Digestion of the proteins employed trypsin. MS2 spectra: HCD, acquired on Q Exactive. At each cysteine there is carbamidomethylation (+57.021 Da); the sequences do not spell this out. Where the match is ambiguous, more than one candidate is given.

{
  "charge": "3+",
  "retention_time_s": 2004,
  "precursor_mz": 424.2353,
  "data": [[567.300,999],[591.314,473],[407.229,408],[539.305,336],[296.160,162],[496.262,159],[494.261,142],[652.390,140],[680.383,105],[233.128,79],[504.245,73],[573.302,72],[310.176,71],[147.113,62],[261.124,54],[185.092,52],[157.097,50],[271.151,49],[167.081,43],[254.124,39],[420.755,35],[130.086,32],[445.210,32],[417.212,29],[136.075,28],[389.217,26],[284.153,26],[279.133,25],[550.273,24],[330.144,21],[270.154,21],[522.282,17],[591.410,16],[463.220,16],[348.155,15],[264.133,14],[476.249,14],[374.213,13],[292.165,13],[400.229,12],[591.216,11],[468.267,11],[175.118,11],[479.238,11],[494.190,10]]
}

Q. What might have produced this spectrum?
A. NRPAGAIPSPYK
Certainty: 99%

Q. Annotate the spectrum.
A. {"y1": 147.113, "y2": 310.176, "y3": 407.229, "y4": 494.261, "y5": 591.314, "y5++": 296.160, "b2": 271.151, "b5": 496.262, "b6": 567.300, "b6++": 284.153, "b7": 680.383, "y1-NH3": 130.086, "y2-H2O": 292.165, "y3-H2O": 389.217, "y4-H2O": 476.249, "y5-H2O": 573.302, "b2-NH3": 254.124, "b5-NH3": 479.238, "b6-NH3": 550.273, "a5": 468.267, "a6": 539.305, "a7": 652.390, "internal-PS-CO": 157.097, "internal-PS-H2O": 167.081, "internal-PS": 185.092, "internal-PY-CO": 233.128, "internal-PY": 261.124, "internal-SPY-H2O": 330.144, "internal-SPY": 348.155, "internal-PSPY": 445.210, "imm Y": 136.075}

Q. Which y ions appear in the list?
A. y1, y2, y3, y4 and y5.

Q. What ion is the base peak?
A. For m/z 567.300, the assignment is b6: the first 6 residues (NRPAGA), charge 1+.

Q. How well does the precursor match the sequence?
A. The error is +0.9 ppm, given a calculated m/z of 424.2349.